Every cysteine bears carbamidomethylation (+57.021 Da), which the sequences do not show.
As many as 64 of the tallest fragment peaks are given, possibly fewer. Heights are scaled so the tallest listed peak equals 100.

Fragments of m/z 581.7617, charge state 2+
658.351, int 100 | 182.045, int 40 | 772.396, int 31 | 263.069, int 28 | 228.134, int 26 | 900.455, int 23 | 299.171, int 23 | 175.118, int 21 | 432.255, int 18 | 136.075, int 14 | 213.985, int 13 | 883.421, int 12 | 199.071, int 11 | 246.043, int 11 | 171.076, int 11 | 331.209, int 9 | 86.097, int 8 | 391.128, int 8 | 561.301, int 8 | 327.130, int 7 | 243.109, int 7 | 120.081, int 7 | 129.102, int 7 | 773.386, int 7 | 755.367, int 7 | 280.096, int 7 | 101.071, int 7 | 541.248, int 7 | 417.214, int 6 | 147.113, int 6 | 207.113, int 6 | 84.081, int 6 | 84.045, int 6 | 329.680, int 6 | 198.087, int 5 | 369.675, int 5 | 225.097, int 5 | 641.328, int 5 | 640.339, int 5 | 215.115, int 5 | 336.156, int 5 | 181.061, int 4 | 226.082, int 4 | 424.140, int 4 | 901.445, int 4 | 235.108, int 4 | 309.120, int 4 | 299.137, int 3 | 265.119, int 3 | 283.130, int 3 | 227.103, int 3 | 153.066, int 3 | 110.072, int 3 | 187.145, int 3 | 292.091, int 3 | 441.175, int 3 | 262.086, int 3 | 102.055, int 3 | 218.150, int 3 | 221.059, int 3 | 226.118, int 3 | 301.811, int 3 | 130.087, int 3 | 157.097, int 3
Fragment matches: y1 +R at 175.118, y3 +GV at 331.209, y4 +T at 432.255, y5 +E at 561.301, y6 +P at 658.351, y6++ at 329.680, y7 +N at 772.396, y8 +Q at 900.455, b2 +DM[+15.9949] at 263.069, b3 +Q at 391.128, y6-H2O at 640.339, y6-NH3 at 641.328, y7-NH3 at 755.367, y8-NH3 at 883.421, b2-CH4SO at 199.071, b3-CH4SO at 327.130, b4-CH4SO at 441.175, internal-GV-CO at 129.102, internal-GV at 157.097, internal-QN-CO at 215.115, internal-PE at 227.103, internal-QN at 243.109, immonium E-H2O at 84.045, immonium Q at 101.071, immonium E at 102.055
Ranking:
#1 DM[+15.9949]QNPETGVR (99%)
Modified residues: oxidation on M2
Molecular formula: C45H75N15O19S
Theoretical neutral mass: 1161.5084 Da
Precursor error: +0.4 ppm
Backbone bonds with an ion: 7 of 9
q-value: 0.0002
Species: Mus musculus
Precursor neutral mass: 1161.509 Da
Order not fixed by the main ion series: D1-M2, G8-V9

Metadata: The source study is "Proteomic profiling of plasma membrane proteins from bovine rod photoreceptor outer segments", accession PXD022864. The study covers Bos taurus and Mus musculus. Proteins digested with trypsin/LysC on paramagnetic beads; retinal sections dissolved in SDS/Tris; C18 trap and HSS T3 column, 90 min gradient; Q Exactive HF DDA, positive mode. The sample: material: retina serial section; section number: 1. Protease for the digest: trypsin. These are HCD spectra acquired on Q Exactive HF.